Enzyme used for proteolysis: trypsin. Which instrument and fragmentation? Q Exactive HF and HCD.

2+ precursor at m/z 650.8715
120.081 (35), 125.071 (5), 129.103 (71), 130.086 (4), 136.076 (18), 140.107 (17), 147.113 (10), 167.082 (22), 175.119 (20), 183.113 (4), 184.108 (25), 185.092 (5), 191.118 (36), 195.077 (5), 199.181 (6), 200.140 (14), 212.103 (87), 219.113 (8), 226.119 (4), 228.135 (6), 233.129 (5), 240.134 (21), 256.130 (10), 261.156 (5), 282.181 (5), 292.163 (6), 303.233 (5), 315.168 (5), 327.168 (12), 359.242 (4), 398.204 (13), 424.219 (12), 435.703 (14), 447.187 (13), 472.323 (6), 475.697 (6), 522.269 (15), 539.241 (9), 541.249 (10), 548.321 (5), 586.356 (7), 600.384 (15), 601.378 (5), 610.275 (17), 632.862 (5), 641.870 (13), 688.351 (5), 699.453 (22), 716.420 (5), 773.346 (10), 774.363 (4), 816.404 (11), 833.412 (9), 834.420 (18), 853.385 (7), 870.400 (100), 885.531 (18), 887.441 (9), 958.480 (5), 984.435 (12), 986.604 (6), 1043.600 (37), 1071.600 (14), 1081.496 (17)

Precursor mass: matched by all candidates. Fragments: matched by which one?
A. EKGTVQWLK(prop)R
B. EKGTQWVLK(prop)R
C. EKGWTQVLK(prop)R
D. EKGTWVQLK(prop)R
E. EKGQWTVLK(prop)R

Best fit: D
Matched b and y ions stand at 7 for A, 7 for B, 7 for C, 9 for D and 6 for E.

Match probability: 90%
Peak identities: 175.119 (y1); 359.242 (y2); 472.323 (y3); 600.384 (y4); 699.453 (y5); 885.531 (y6); 1043.600 (y8); 586.356 (y9^2+); 315.168 (b3); 240.134 (b2-H2O); 398.204 (b4-H2O); 641.870 (prec-H2O^2+)